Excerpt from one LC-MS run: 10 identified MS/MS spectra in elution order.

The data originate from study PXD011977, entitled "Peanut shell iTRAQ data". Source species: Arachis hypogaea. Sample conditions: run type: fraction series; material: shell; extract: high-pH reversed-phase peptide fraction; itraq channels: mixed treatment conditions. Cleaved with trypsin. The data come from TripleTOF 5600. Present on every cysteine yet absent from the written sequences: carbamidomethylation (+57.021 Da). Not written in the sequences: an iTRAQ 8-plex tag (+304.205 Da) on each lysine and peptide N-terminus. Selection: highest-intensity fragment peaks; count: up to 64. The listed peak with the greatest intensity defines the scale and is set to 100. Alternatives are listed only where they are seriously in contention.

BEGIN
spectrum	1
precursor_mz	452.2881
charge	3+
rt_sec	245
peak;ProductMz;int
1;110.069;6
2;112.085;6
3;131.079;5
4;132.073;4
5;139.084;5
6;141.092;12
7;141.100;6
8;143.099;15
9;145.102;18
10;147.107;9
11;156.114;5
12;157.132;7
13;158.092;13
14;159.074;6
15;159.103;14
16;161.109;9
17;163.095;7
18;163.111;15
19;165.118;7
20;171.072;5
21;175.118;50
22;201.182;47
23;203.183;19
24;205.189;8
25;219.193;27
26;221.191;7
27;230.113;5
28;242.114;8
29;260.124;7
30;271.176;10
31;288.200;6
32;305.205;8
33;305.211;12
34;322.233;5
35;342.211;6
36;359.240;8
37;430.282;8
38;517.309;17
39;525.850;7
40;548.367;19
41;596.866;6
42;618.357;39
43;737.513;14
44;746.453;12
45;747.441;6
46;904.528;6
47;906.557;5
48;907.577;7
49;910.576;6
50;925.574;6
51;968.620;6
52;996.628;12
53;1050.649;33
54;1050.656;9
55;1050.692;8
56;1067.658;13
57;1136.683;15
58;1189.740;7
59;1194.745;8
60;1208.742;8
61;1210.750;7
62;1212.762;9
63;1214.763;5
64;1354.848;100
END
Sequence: KTSAAIR, probability 99%
PTMs: only the fixed ones
Formula: C45[13C]14H107N17[15N]2O16
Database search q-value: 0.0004
Identified fragments: Imm-R-NH3 = 112.09, y1-NH3 = 158.09, y1 = 175.12, internal SAA = 230.11, internal TSA-H2O = 242.11, internal TSA = 260.12, y2-NH3 = 271.18, y2 = 288.20, cleaved tag = 305.21, y3-NH3 = 342.21, y3 = 359.24, y4 = 430.28, y5 = 517.31, y6 = 618.36, b1 = 737.51, b3-H2O = 907.58, b4 = 996.63, b5-NH3 = 1050.65, b5 = 1067.66

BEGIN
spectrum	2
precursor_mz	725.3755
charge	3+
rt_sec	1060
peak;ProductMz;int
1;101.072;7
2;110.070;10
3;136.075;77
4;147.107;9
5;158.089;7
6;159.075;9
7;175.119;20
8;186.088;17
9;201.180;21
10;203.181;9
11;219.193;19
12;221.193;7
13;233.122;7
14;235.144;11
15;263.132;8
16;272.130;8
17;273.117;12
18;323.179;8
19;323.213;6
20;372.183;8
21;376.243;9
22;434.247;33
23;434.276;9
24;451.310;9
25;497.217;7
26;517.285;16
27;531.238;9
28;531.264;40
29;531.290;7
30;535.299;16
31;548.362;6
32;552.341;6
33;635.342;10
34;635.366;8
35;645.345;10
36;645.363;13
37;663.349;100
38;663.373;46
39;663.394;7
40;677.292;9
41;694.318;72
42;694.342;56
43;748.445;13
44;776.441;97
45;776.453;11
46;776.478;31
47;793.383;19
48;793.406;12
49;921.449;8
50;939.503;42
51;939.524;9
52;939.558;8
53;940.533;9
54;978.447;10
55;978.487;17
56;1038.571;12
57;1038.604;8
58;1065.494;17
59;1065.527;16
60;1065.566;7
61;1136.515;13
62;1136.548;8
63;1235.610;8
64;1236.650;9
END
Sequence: ETQIYVASGQVYGGQNR, probability 99%
PTMs: only the fixed ones
Formula: C87[13C]7H148N27[15N]O31
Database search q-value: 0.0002
Identified fragments: Imm-Q = 101.07, Imm-Y = 136.08, internal AS = 159.08, y1 = 175.12, internal GQ = 186.09, y2-NH3 = 272.13, internal SGQ = 273.12, internal SGQV = 372.18, b1 = 434.25, b2-H2O = 517.29, y5 = 531.26, b2 = 535.30, a3 = 635.37, b3-H2O = 645.35, b3 = 663.37, y6-NH3 = 677.29, y6 = 694.32, a4 = 748.45, b4 = 776.44, y7 = 793.41, y8 = 921.45, b5 = 939.50, y9 = 978.49, b6 = 1038.57, y10 = 1065.49, y11 = 1136.55, y12 = 1235.61, b9-NH3 = 1236.65

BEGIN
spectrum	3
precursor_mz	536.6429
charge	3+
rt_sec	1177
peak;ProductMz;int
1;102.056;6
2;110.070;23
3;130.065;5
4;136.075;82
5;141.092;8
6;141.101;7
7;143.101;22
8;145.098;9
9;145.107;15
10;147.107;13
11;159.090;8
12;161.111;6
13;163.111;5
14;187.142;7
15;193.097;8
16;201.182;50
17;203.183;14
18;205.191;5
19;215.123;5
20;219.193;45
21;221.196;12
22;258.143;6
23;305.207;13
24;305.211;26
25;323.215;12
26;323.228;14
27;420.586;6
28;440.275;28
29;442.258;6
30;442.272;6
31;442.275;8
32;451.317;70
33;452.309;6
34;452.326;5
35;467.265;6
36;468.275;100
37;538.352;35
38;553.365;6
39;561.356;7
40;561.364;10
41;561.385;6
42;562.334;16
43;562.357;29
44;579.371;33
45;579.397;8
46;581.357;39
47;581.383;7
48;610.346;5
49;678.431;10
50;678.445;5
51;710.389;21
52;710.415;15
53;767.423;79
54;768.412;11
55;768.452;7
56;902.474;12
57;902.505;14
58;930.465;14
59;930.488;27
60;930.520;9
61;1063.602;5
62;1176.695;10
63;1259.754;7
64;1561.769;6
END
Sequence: YIEGYVQK, probability 99%
PTMs: only the fixed ones
Formula: C61[13C]14H118N16[15N]2O20
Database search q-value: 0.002
Identified fragments: Imm-E = 102.06, Imm-Y = 136.08, cleaved tag = 305.21, a1 = 440.28, y1 = 451.32, b1 = 468.28, a2 = 553.37, y2-H2O = 561.36, y2-NH3 = 562.36, y2 = 579.37, b2 = 581.36, y3 = 678.45, b4 = 767.42, b5 = 930.49

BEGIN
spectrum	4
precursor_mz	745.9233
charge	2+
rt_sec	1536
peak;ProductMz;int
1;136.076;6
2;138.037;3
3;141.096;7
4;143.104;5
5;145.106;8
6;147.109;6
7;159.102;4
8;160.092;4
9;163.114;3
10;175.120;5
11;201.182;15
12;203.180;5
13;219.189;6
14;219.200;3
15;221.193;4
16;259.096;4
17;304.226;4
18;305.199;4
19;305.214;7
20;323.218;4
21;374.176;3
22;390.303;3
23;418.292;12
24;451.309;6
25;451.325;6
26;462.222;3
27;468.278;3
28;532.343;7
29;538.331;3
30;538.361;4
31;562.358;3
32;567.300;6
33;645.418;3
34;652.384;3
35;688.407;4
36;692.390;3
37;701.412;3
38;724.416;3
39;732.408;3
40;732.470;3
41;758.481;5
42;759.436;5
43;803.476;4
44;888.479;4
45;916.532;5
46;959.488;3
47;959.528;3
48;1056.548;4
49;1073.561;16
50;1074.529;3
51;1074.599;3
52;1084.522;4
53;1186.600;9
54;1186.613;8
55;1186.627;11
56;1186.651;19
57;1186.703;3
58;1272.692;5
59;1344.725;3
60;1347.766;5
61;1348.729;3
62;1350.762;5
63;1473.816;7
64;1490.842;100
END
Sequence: INAEALLASER, probability 99%
PTMs: only the fixed ones
Formula: C57[13C]7H111N18[15N]O21
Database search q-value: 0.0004
Identified fragments: y1 = 175.12, cleaved tag = 305.21, a1 = 390.30, b1 = 418.29, y4 = 462.22, b2 = 532.34, y6 = 688.41, b4 = 732.41, y7 = 759.44, y8 = 888.48, b6 = 916.53, y9 = 959.53, y10-NH3 = 1056.55, y10 = 1073.56, parent = 1490.84

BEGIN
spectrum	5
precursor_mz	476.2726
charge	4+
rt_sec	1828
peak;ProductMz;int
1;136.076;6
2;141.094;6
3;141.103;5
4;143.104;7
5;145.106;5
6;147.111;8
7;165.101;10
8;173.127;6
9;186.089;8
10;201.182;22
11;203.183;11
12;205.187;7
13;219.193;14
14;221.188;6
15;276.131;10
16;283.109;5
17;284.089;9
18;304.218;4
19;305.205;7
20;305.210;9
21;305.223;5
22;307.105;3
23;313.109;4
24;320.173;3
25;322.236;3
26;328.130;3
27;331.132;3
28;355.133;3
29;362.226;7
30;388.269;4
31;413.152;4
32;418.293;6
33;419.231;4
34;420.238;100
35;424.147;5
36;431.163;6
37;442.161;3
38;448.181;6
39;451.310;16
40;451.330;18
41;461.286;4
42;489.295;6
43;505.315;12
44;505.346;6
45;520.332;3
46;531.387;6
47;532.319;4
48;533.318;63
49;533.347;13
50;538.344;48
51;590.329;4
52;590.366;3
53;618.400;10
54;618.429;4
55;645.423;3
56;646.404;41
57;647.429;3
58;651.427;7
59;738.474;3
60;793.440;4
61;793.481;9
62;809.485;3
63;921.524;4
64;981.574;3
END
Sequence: DLIFQGDASISK, probability 99%
PTMs: only the fixed ones
Formula: C71[13C]14H140N20[15N]2O26
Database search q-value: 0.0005
Identified fragments: internal FQ = 276.13, cleaved tag = 305.21, b1 = 420.24, internal FQGD = 448.18, y1 = 451.31, a2 = 505.32, y2-H2O = 520.33, b2 = 533.32, y2 = 538.34, a3 = 618.40, b3 = 646.40, y3 = 651.43, y4 = 738.47, b4 = 793.48, y5 = 809.49, b5 = 921.52

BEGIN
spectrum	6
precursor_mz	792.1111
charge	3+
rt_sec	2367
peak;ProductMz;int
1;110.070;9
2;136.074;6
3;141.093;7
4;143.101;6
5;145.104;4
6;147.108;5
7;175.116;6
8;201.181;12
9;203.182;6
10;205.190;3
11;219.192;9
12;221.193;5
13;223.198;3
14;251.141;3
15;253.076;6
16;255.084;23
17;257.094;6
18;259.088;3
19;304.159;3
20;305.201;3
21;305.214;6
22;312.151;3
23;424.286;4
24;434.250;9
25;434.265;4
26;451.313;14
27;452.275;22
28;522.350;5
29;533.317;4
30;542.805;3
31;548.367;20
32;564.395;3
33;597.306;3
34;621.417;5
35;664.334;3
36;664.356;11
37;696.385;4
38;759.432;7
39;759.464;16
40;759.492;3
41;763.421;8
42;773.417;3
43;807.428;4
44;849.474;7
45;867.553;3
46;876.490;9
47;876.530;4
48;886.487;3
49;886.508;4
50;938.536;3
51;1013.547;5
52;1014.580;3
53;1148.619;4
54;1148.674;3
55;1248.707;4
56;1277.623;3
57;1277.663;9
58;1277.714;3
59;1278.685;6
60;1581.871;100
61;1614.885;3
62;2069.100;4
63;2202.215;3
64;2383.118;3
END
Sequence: SGMVLGLGTGSTAAFVVAK, probability 90%
PTMs: only the fixed ones
Formula: C92[13C]14H180N26[15N]2O30S
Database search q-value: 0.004
Identified fragments: y1 = 451.31, y2 = 522.35, y3 = 621.42, b6 = 849.47, y5 = 867.55

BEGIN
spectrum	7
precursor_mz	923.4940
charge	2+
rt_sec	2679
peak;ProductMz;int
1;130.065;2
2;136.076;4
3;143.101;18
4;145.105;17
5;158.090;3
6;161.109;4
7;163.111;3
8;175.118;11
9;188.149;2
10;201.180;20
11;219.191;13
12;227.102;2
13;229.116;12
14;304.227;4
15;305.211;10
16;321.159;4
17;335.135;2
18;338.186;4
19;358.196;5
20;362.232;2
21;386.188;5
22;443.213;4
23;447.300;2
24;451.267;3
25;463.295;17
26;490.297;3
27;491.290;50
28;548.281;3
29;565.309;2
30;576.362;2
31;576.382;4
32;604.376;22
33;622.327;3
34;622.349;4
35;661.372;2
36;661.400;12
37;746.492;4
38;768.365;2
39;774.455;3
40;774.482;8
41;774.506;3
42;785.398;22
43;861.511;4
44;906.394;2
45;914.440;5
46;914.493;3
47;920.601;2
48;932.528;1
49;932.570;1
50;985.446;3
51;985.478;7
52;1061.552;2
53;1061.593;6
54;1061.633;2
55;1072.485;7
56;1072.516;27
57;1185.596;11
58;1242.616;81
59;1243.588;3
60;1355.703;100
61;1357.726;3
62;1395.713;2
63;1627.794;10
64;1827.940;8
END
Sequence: WLGLSAEYGNLYR, probability 99%
PTMs: only the fixed ones
Formula: C79[13C]7H128N21[15N]O23
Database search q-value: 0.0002
Identified fragments: Imm-Y = 136.08, y1-NH3 = 158.09, y1 = 175.12, y2-NH3 = 321.16, internal YGN = 335.14, y2 = 338.19, y3 = 451.27, a1 = 463.30, b1 = 491.29, y4-NH3 = 548.28, y4 = 565.31, a2 = 576.38, b2 = 604.38, y5 = 622.33, b3 = 661.40, a4 = 746.49, y6-NH3 = 768.37, b4 = 774.48, y6 = 785.40, b5 = 861.51, y7 = 914.44, parent-H2O 2+ = 914.49, y8 = 985.48, b7 = 1061.59, y9 = 1072.52, y10 = 1185.60, y11 = 1242.62, y12 = 1355.70, b10 = 1395.71

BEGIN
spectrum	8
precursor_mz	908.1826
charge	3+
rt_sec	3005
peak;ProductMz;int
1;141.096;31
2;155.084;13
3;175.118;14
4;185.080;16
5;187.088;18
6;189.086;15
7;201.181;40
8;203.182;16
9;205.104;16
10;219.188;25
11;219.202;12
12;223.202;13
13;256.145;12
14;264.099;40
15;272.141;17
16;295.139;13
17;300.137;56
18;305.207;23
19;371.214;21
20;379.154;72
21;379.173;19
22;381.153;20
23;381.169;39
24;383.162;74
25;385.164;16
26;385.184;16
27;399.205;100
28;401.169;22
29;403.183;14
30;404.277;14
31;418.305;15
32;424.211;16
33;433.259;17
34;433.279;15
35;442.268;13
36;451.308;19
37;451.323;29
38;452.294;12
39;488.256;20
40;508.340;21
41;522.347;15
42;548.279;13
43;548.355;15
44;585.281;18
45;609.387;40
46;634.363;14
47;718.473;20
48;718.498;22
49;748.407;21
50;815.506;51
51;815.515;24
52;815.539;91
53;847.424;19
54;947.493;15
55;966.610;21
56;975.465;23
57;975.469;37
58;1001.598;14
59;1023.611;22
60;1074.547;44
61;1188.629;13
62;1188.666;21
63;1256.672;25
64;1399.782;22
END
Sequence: HEFEQVLSVNVIGPFLGTK, probability 90%
PTMs: only the fixed ones
Formula: C112[13C]14H200N30[15N]2O34
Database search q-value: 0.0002
Identified fragments: b4 2+ = 424.21, b1 = 442.27, y1 = 451.32, y3 = 609.39, b4 = 847.42, y6 = 966.61, b5 = 975.47, y7 = 1023.61, b6 = 1074.55, b8-H2O = 1256.67

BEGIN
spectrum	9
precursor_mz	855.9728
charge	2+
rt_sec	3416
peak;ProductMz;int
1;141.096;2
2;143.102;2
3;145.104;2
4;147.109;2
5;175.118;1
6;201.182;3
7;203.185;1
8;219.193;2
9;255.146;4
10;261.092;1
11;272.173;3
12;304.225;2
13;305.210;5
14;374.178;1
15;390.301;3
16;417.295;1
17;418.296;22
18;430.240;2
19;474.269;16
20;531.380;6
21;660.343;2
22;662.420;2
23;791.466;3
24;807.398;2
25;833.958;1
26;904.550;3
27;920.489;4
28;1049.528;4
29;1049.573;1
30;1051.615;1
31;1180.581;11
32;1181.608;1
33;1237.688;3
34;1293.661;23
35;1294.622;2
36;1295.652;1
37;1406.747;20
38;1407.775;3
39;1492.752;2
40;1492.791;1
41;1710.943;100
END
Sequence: IIMELFADTTPR, probability 99%
PTMs: only the fixed ones
Formula: C70[13C]7H127N18[15N]O22S
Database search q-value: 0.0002
Identified fragments: y1 = 175.12, y2-NH3 = 255.15, internal ME = 261.09, y2 = 272.17, internal IME = 374.18, a1 = 390.30, b1 = 418.30, y4 = 474.27, b2 = 531.38, y6 = 660.34, b3 = 662.42, b4 = 791.47, y7 = 807.40, b5 = 904.55, y8 = 920.49, y9 = 1049.53, b6 = 1051.62, y10 = 1180.58, b8 = 1237.69, y11 = 1293.66, parent = 1710.94

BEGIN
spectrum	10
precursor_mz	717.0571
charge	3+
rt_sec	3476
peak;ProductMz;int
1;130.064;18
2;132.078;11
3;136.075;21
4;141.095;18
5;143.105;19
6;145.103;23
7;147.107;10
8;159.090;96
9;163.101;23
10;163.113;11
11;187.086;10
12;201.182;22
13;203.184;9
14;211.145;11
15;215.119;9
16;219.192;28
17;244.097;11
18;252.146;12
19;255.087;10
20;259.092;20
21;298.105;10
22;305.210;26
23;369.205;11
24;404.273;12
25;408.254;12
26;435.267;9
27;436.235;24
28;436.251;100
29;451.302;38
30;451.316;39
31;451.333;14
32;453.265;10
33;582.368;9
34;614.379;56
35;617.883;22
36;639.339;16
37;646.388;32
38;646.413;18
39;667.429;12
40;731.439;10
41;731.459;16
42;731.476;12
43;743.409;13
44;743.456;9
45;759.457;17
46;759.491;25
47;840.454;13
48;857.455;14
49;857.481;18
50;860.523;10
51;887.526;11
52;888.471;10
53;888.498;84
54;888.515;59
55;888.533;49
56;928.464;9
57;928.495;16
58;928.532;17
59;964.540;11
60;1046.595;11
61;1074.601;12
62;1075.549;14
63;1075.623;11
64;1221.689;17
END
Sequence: MPLLEWFANEYK, probability 99%
PTMs: only the fixed ones
Formula: C88[13C]14H153N21[15N]2O25S
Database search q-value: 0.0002
Identified fragments: Imm-Y = 136.08, Imm-W = 159.09, cleaved tag = 305.21, a1 = 408.25, b1 = 436.25, y1 = 451.32, y2 = 614.38, b3 = 646.39, y4 = 857.46, a5 = 860.52, b5 = 888.52, y5 = 928.50, a6 = 1046.60, b6 = 1074.60